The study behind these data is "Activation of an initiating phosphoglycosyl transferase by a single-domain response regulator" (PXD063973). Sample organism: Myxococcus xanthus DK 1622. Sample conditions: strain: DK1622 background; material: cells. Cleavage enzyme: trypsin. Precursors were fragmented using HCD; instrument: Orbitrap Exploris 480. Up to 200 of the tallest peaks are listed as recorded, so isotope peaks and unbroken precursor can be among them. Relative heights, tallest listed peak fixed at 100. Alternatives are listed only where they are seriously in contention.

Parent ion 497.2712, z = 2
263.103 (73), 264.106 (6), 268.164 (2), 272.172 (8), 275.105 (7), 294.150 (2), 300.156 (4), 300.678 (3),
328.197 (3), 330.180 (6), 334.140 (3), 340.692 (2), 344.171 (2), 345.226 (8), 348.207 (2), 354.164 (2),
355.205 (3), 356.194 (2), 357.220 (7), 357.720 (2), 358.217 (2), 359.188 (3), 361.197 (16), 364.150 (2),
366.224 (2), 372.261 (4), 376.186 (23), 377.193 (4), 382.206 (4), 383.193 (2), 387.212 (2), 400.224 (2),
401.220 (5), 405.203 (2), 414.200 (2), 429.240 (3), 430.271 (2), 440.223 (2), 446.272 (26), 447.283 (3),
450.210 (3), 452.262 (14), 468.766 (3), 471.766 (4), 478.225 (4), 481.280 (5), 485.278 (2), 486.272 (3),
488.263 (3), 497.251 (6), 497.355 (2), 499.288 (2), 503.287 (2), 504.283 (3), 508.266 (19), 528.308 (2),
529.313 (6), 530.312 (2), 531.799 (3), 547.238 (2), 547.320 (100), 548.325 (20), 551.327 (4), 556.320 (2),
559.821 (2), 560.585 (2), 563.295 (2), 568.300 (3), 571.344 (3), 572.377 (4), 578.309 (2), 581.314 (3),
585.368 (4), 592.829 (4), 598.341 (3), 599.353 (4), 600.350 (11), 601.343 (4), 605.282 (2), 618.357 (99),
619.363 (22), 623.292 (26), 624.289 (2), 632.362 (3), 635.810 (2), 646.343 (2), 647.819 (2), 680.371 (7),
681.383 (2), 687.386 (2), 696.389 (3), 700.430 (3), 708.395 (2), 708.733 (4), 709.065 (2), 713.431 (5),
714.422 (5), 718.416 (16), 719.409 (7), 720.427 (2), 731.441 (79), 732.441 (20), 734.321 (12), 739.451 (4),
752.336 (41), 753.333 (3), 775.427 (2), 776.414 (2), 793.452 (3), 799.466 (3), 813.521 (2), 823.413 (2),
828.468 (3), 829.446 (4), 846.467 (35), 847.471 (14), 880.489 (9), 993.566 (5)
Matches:
1. FDLATTLGR [0.99]
Calculated mass: 992.5291 Da
Matched intensity: 59%
Backbone bonds with an ion: 6 of 8
Source protein: Glycogen debranching enzyme GlgX (glgX, Q1DC37)
Organism: Myxococcus xanthus
Peaks accounted for: [(263.103, "b2"), (264.106, "b2 M+1"), (300.156, "int. DLA"), (300.678, "y6-H2O++"), (328.197, "y3-NH3"), (345.226, "y3"), (357.220, "y7-H2O++"), (357.720, "y7-H2O++ M+1"), (366.224, "y7++"), (376.186, "b3"), (377.193, "b3 M+1"), (446.272, "y4"), (488.263, "prec-H2O++"), (529.313, "y5-H2O"), (530.312, "y5-H2O M+1"), (547.320, "y5"), (548.325, "y5 M+1"), (600.350, "y6-H2O"), (618.357, "y6"), (619.363, "y6 M+1"), (713.431, "y7-H2O"), (731.441, "y7"), (732.441, "y7 M+1"), (829.446, "y8-NH3"), (846.467, "y8"), (847.471, "y8 M+1")]
Probably mixed in: SGVLSDKHLEEVKPFLQSIKPK [z=5] - y3 372.261, y5 572.377, y6 700.430, y7 813.521